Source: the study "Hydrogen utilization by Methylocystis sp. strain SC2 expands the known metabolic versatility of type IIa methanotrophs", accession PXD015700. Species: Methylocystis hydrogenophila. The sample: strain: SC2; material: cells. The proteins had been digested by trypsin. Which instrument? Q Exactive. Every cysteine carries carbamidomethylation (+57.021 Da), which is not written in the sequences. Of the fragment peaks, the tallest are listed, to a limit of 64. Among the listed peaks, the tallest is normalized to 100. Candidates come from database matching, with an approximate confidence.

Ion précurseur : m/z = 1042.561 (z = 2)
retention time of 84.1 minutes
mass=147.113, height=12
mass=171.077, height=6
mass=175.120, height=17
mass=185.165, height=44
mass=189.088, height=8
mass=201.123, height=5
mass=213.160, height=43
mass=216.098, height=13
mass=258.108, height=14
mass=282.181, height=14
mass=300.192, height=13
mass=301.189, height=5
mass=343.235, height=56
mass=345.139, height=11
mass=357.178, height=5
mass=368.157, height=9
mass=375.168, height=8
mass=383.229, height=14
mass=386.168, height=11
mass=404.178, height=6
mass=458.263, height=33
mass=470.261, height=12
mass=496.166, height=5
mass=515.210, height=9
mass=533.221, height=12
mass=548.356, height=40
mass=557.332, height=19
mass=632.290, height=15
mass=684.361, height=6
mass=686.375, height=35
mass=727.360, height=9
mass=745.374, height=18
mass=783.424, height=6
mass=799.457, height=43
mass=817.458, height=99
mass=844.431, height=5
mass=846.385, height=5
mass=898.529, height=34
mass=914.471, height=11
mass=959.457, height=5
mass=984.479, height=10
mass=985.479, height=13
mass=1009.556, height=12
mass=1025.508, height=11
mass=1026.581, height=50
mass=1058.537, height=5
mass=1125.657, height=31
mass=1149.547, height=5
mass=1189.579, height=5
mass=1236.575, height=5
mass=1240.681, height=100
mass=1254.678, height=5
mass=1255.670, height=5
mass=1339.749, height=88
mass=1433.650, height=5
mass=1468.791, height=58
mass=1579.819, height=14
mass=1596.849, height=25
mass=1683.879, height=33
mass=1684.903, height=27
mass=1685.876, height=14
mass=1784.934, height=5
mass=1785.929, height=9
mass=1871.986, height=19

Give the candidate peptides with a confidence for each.
IVSTSQEVDVQVLEVDPVK 99%

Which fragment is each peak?
y1 +K at 147.113 | y3 +PV at 343.235 | y4 +D at 458.263 | y5 +V at 557.332 | y6 +E at 686.375 | y7 +L at 799.457 | y8 +V at 898.529 | y9 +Q at 1026.581 | y10 +V at 1125.657 | y11 +D at 1240.681 | y12 +V at 1339.749 | y13 +E at 1468.791 | y14 +Q at 1596.849 | y15 +S at 1683.879 | y16 +T at 1784.934 | y17 +S at 1871.986 | b2 +IV at 213.160 | b3 +S at 300.192 | b7 at 745.374 | b8 +V at 844.431 | b9 +D at 959.457 | b10 +V at 1058.537 | y9-NH3 at 1009.556 | y14-NH3 at 1579.819 | b3-H2O at 282.181 | b4-H2O at 383.229 | b5-H2O at 470.261 | b7-H2O at 727.360 | a2 at 185.165 | int. ST-H2O at 171.077 | int. ST at 189.088 | int. SQ at 216.098 | int. QE at 258.108 | int. SQE at 345.139 | int. QEV at 357.178 | int. STSQ at 404.178 | y16+i at 1785.929

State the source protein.
30S ribosomal protein S1 (rpsA, A0A9W6GWW2, Methylocystis echinoides), residues 330 to 348 (not unique: other genes encoding it, 2).